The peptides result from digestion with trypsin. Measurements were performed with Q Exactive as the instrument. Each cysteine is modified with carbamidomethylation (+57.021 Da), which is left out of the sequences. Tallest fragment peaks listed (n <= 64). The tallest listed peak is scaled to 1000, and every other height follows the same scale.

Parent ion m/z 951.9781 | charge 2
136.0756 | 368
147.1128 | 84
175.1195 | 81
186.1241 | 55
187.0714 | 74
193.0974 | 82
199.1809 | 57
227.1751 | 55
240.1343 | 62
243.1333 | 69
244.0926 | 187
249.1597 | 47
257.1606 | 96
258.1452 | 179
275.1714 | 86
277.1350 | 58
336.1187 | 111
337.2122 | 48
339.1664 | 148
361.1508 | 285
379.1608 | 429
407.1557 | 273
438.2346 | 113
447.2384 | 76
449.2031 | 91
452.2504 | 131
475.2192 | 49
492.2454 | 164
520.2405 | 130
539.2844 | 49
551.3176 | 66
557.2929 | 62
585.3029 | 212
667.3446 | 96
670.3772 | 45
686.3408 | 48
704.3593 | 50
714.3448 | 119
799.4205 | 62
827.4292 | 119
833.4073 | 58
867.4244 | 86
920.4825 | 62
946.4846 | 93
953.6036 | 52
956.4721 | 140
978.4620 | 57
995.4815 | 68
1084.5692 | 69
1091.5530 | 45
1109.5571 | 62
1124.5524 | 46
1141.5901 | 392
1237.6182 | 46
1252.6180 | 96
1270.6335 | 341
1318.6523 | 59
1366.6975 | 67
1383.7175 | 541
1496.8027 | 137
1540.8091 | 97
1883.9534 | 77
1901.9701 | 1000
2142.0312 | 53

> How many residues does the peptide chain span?
The peptide is 16 residues long.

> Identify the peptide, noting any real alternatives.
ADGYILEGKELEFYQK (prob. 99%)

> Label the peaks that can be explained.
147.1128 y1, 275.1714 y2, 438.2346 y3, 585.3029 y4, 714.3448 y5, 827.4292 y6, 956.4721 y7, 1084.5692 y8, 1141.5901 y9, 1270.6335 y10, 1383.7175 y11, 1496.8027 y12, 187.0714 b2, 244.0926 b3, 407.1557 b4, 520.2405 b5, 1318.6523 b12, 257.1606 y2-18, 258.1452 y2-17, 1124.5524 y9-17, 1252.6180 y10-18, 1366.6975 y11-17, 379.1608 a4, 492.2454 a5, 186.1241 GK internal, 199.1809 IL-28 internal, 227.1751 IL internal, 243.1333 LE internal, 336.1187 DGY internal, 449.2031 DGYI internal, 136.0756 Y immonium

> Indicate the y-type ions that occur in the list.
y1, y2, y3, y4, y5, y6, y7, y8, y9, y10, y11 and y12.

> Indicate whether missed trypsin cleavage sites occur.
n = 1; after K9.

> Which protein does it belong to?
40S ribosomal protein S8 (LOC112296049, A9TQV8, Physcomitrium patens), residues 189 to 204 (not unique: other genes encoding it, 1).

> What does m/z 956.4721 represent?
The m/z 956.4721 peak is y7, meaning the last 7 residues (ELEFYQK), charge 1+.